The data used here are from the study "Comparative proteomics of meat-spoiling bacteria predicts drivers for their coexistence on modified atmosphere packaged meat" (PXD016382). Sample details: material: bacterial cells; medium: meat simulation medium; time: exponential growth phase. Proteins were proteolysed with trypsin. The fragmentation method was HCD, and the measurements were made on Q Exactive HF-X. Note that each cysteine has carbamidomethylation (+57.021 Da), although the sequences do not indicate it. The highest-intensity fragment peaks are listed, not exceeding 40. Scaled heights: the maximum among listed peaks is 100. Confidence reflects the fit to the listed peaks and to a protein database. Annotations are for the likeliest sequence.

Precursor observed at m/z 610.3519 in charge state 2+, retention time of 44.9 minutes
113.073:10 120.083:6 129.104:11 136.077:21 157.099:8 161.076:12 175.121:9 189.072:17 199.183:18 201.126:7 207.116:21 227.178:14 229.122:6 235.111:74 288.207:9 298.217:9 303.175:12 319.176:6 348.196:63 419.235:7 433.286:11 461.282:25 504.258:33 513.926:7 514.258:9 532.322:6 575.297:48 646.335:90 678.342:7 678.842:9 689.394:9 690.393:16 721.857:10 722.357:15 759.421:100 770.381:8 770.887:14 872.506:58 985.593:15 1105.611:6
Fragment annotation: 136.077 = immonium Y, 175.121 = y1, 199.183 = II-CO internal, 207.116 = a2, 227.178 = II internal, 235.111 = b2, 298.217 = AII internal, 319.176 = y3, 348.196 = b3, 433.286 = a4, 461.282 = b4, 504.258 = y5, 575.297 = y6, 646.335 = y7, 759.421 = y8, 872.506 = y9, 985.593 = y10
Top candidate: YAIILAAGQGSR (0.99)
Intensity explained: 74%; Backbone bonds with an ion: 8 of 11; Source protein: Bifunctional protein GlmU (glmU, A0AAW9JRB1); Location: 5-16; Precursor neutral mass: 1218.689 Da; Stretches of unproven order: Y1-A2, G8-Q9, G10-S11